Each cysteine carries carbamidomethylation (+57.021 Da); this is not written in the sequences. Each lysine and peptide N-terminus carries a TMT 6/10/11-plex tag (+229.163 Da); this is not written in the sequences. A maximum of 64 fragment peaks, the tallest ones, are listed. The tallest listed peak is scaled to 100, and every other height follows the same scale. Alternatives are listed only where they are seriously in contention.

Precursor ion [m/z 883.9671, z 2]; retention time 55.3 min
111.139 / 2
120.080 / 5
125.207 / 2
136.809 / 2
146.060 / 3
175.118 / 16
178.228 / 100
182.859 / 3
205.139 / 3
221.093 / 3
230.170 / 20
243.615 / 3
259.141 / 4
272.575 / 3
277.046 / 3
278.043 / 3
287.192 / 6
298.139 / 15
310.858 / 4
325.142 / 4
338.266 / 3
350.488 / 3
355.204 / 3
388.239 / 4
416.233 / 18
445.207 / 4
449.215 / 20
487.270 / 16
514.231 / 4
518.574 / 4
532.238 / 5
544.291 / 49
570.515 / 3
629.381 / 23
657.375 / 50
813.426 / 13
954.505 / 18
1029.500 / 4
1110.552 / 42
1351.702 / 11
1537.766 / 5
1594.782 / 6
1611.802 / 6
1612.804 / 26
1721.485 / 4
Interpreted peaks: 175.118 y1+ +R, 813.426 y6+, 1110.552 y9+ +PAE, 1351.702 y12+ +AGI, 287.192 b1+ +G, 416.233 b2+ +E, 487.270 b3+ +A, 544.291 b4+ +G, 657.375 b5+ +I, 954.505 b8+ +PAE, 259.141 y2-NH3+, 449.215 y3-NH3+, 388.239 a2+, 629.381 a5+, 298.139 internal PAE, 445.207 internal PAEF, 532.238 internal PAEFS, 120.080 imm(F), 230.170 intact tag
Candidate sequences:
  GEAGIPAEFSIW(+3.99)TR - good, 90%
Modifications: oxidation to kynurenine on W12
Chemical formula: C77[13C]4H124N19[15N]O24
Monoisotopic mass: 1765.9202 Da
Backbone bonds with an ion: 7 of 13
Precursor neutral mass: 1765.920 Da

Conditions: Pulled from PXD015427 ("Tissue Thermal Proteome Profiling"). Taxonomy: Rattus norvegicus. Cleavage enzyme: trypsin. Acquisition: HCD on Q Exactive.